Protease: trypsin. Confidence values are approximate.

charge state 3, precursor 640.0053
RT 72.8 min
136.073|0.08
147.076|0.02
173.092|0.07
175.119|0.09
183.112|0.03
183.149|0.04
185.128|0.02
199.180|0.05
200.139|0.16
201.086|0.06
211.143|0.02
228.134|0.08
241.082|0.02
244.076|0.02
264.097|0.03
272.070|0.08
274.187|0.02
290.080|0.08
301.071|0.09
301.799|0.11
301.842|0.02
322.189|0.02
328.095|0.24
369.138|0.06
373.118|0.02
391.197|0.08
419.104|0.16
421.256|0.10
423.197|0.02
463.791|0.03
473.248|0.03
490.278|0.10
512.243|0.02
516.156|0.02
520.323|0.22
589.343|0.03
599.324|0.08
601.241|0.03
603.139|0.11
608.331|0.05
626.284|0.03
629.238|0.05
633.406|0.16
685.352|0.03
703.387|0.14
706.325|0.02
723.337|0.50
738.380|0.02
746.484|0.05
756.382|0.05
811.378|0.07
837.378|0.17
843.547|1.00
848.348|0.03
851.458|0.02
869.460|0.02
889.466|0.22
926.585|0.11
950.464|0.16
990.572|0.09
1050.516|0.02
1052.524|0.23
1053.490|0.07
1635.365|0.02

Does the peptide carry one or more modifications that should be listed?
No reportable modification.

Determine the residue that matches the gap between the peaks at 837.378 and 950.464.
Here the gap is 113.086, a match for leucine or isoleucine (L/I) with its residue mass of 113.084.

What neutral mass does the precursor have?
A neutral mass of 1916.994 Da follows from (m/z − 1.00728) × 3.

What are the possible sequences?
AEAQTALALVLNPNYSSR, probability 0.99

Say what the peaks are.
y1 = 175.119; y4 = 512.243; y5 = 626.284; y6 = 723.337; y7 = 837.378; y8 = 950.464; b2 = 201.086; b7 = 685.352; b8 = 756.382; b9 = 869.460; y11-H2O++ = 608.331; b8-H2O = 738.380; b9-H2O = 851.458; a2 = 173.092; Y immonium = 136.073

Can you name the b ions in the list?
b2, b7, b8 and b9.